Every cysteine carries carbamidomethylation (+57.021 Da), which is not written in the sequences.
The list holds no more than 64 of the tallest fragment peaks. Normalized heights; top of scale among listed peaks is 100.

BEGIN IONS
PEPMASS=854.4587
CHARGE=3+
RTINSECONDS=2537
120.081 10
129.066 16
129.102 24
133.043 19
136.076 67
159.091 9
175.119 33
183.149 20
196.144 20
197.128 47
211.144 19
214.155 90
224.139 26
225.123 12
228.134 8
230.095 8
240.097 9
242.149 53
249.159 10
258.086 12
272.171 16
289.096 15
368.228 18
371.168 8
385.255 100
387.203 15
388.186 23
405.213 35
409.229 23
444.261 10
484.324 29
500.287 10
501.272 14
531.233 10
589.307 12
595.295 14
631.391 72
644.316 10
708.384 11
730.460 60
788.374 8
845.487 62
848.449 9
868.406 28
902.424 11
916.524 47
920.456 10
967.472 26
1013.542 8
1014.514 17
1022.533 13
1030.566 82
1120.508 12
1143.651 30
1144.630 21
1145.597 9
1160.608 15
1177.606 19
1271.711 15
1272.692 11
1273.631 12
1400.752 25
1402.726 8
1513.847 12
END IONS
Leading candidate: QLYLCQNKIEQLNADVFVPLR (almost certain, 99%)
Monoisotopic mass: 2560.3472 Da; Precursor error: +2.8 ppm; Backbone bonds with an ion: 15 of 20; From protein: Leucine-rich repeat-containing protein 19 (LRRC19, Q9H756); Species: Homo sapiens; Order taken from the database: Q1-L2, C5-K8, P19-L20
Assigned peaks:
| m/z | ion |
|---|---|
| 175.119 | y(1) |
| 385.255 | y(3) |
| 484.324 | y(4) |
| 631.391 | y(5) |
| 730.460 | y(6) |
| 845.487 | y(7) |
| 916.524 | y(8) |
| 1030.566 | y(9) |
| 1143.651 | y(10) |
| 1271.711 | y(11) |
| 1400.752 | y(12) |
| 1513.847 | y(13) |
| 1022.533 | y(17)^2 |
| 1160.608 | y(19)^2 |
| 242.149 | b(2) |
| 405.213 | b(3) |
| 368.228 | y(3)-NH3 |
| 1013.542 | y(9)-NH3 |
| 224.139 | b(2)-H2O |
| 225.123 | b(2)-NH3 |
| 387.203 | b(3)-H2O |
| 388.186 | b(3)-NH3 |
| 500.287 | b(4)-H2O |
| 501.272 | b(4)-NH3 |
| 788.374 | b(6)-H2O |
| 902.424 | b(7)-H2O |
| 1273.631 | b(10)-NH3 |
| 214.155 | a(2) |
| 848.449 | precursor-H2O^3 |
| 197.128 | internal-VP |
| 228.134 | internal-LN |
| 289.096 | internal-CQ |
| 531.233 | internal-CQNK |
| 120.081 | immonium F |
| 133.043 | immonium C(cam) |
| 136.076 | immonium Y |
Probable co-eluting peptide: IPCPSSPEELEKLQCDLQDPIVCLADHPR, 4+, precursor 854.91. Ions: b(2) 211.144, y(2) 272.171, y(3) 409.229, y(5) 595.295, y(7) 868.406, y(8) 967.472, y(10) 1177.606

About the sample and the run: Biological source: Homo sapiens. The sample: material: urine; clinical group: healthy; extract: protein fraction (ultrafiltration retentate, digested); fraction: fraction 6; method: LC-MS/MS, Q Exactive. Ions fragmented via HCD.